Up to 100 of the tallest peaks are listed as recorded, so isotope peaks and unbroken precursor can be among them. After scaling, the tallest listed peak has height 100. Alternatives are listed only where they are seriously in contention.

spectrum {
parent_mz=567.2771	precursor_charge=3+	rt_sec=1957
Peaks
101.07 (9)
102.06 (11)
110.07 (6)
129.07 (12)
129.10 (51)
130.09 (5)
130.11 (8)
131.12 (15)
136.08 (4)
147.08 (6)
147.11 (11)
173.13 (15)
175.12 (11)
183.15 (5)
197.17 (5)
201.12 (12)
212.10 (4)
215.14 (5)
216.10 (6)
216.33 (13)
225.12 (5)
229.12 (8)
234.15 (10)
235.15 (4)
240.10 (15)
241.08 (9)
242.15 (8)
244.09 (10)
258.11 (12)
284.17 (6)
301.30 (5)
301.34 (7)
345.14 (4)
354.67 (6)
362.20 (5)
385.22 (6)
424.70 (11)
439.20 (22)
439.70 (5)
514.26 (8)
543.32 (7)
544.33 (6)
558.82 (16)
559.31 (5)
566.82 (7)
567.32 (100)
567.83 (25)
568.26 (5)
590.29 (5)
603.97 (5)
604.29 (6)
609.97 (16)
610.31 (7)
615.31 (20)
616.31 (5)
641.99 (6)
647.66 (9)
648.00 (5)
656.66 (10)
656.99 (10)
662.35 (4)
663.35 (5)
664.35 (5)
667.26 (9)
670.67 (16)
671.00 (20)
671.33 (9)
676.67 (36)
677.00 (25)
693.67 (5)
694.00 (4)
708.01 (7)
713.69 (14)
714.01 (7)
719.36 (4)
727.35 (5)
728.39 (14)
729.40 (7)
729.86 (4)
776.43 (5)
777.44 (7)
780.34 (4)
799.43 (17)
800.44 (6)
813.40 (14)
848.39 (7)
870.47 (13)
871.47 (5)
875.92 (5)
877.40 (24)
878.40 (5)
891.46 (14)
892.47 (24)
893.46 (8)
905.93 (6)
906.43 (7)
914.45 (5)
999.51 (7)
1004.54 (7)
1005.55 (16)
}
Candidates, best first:
1. IDQESQEAALTETHK - 99%
Modifications: none
Elemental formula: C70H114N20O29
Cleavages seen: 10 of 14
Observed mass: 1698.809 Da
Residues the ladder does not order: I1-D2, Q3-Q6
Matched peaks:
mz,ion
101.07,immonium Q
102.06,immonium E
110.07,immonium H
129.10,y1-H2O
130.09,y1-NH3
130.11,y1-H2O 13C
147.11,y1
201.12,a2
229.12,b2
284.17,y2
385.22,y3
514.26,y4
615.31,y5
616.31,y5 13C
727.35,y13-H2O^2
728.39,y6
729.40,y6 13C
799.43,y7
800.44,y7 13C
870.47,y8
871.47,y8 13C
999.51,y9

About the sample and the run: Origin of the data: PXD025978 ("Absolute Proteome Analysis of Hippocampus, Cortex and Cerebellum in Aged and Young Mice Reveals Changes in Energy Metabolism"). The sample is from Mus musculus. Sample conditions: strain: C57BL/10J; extract: SDS lysate, MED FASP LysC and trypsin digest. The digestion used trypsin. Run on Q Exactive HF, fragmented with HCD.